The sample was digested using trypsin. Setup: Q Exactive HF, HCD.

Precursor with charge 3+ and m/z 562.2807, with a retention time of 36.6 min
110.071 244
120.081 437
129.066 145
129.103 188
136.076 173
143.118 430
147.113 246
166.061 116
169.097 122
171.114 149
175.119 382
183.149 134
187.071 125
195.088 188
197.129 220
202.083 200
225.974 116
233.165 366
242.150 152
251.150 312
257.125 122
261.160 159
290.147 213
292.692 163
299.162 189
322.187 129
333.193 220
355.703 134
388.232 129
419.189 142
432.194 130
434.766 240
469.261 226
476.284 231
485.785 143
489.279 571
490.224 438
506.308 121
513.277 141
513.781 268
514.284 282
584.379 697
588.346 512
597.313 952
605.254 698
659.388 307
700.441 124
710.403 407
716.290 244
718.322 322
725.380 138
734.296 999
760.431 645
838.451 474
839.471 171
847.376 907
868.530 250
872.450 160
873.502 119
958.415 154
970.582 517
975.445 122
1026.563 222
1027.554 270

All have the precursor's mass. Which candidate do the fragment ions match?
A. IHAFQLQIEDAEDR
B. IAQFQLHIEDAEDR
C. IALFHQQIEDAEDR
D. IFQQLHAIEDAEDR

A; IHAFQLQIEDAEDR. For the b and y ions, the match counts are 17 for A, 9 for B, 12 for C and 10 for D.

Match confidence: 99%
Matched peaks: H immonium (110.07) | F immonium (120.08) | y1 (175.12) | int. DA (187.07) | int. QL (242.15) | b2 (251.15) | y2 (290.15) | b5²⁺ (299.16) | b3 (322.19) | b6²⁺ (355.70) | y3 (419.19) | b4 (469.26) | b8²⁺ (476.28) | y4 (490.22) | b5 (597.31) | y5 (605.25) | b6 (710.40) | y6-H2O (716.29) | y6 (734.30) | b7 (838.45) | y7 (847.38) | y8-NH3 (958.42) | y8 (975.45)